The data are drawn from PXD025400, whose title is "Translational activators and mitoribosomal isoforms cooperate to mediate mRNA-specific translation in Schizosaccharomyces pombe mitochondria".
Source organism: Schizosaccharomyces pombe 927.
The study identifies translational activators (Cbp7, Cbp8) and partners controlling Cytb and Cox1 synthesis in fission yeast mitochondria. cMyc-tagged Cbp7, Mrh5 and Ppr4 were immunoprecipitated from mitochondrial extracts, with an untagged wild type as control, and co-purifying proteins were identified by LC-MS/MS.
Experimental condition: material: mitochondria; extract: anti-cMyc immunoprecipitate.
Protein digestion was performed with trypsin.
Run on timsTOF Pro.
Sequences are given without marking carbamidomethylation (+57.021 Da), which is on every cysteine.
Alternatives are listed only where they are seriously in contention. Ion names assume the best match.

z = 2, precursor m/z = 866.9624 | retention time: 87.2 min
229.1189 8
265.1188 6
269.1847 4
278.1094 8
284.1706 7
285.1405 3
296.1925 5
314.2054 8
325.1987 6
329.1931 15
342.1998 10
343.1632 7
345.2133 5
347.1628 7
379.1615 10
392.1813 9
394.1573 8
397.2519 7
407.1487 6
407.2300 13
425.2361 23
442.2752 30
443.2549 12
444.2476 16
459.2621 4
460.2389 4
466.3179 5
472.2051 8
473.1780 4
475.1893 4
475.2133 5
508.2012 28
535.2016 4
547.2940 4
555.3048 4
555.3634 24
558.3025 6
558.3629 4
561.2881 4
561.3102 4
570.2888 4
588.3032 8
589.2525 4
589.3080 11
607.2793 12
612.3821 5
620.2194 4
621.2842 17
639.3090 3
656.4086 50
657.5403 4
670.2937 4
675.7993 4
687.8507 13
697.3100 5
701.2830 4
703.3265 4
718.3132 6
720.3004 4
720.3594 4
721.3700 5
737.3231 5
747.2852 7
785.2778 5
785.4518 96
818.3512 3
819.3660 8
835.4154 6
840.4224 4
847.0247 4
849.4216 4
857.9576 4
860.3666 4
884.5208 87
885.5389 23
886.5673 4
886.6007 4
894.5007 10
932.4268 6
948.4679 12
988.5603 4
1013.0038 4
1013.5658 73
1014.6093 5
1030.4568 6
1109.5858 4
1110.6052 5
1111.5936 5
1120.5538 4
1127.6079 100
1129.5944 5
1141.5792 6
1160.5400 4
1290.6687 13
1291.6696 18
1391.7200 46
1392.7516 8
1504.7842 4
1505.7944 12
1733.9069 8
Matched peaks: y3 329.1931, y4 442.2752, y5 555.3634, y6 656.4086, y7 785.4518, y8 884.5208, y9 1013.5658, y10 1127.6079, y11 1290.6687, y12 1391.7200, b2 229.1189, b3 342.1998, b4 443.2549, b6 720.3594, b8 948.4679, y10-H2O 1109.5858, y10-H2O(2+) 555.3048, y12-NH3(2+) 687.8507, b4-H2O 425.2361, b5-H2O 588.3032, b6-NH3 703.3265, b10-H2O 1160.5400, a3 314.2054, precursor-H2O(2+) 857.9576, internal-TY 265.1188, internal-NEV 343.1632, internal-TYN 379.1615, internal-NEVE 472.2051, internal-TYNE 508.2012, y11 M+1 1291.6696
Hits:
1. EVITYNEVETILGPR	99%
Modified residues: none
Chemical formula: C77H125N19O26
Calculated monoisotopic mass: 1731.9043 Da
Error: +3.4 ppm
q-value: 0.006
Protein match: Mitochondrial inner membrane m-AAA protease component yta12 (yta12, Q9HGM3)
Taxon: Schizosaccharomyces pombe
Stretches of unproven order: E1-V2, G13-R15